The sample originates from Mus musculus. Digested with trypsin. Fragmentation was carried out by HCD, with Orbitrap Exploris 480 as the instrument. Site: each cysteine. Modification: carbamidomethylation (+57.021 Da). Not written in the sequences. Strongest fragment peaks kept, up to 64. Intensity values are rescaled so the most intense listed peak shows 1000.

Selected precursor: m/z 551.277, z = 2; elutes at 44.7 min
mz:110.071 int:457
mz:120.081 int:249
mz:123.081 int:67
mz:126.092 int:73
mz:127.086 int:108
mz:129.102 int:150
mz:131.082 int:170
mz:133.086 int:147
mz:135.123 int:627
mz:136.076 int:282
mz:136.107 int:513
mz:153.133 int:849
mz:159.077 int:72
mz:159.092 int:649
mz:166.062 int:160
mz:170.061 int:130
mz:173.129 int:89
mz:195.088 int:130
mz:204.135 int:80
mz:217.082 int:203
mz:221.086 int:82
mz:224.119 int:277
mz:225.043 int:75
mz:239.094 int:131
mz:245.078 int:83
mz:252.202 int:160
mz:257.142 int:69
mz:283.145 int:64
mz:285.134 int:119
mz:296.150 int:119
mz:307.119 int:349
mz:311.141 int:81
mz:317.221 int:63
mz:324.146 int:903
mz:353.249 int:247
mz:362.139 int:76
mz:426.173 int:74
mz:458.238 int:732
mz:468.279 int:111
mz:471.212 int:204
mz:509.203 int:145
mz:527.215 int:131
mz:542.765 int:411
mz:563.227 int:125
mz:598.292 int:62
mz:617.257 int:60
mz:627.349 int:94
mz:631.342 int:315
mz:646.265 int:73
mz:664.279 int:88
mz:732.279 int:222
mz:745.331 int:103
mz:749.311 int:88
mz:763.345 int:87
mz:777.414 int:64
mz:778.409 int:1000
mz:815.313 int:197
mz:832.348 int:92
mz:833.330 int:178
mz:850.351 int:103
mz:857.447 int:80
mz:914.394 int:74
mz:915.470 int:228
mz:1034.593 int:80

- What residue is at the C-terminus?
  Lysine (K).

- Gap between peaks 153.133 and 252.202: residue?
  The spacing of 99.069 matches valine (V), whose residue mass is 99.068.

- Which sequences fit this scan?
    WHFYDTVK(+6.02) | almost certain, 99%

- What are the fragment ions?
  778.409 (y(6)) | 324.146 (b(2)) | 153.133 (y(1)) | 458.238 (y(7)^2+) | 159.092 (imm W) | 135.123 (y(1)-H2O) | 136.107 (y(1)-NH3) | 110.071 (imm H) | 542.765 (prec-NH3^2+) | 631.342 (y(5)) | 136.076 (imm Y) | 120.081 (imm F) | 353.249 (y(3)) | 915.470 (y(7)) | 471.212 (b(3)) | 217.082 (int DT) | 252.202 (y(2)) | 527.215 (int FYDT) | 563.227 (int HFYD) | 296.150 (a(2)) | 285.134 (int HF) | 468.279 (y(4)) | 850.351 (b(6)) | 832.348 (b(6)-H2O) | 749.311 (b(5)) | 311.141 (int FY) | 257.142 (int HF-CO) | 283.145 (int FY-CO)

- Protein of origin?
  Succinate dehydrogenase [ubiquinone] flavoprotein subunit, mitochondrial (Sdha, Q8K2B3), residues 121 to 128.

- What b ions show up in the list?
  b2, b3, b5 and b6.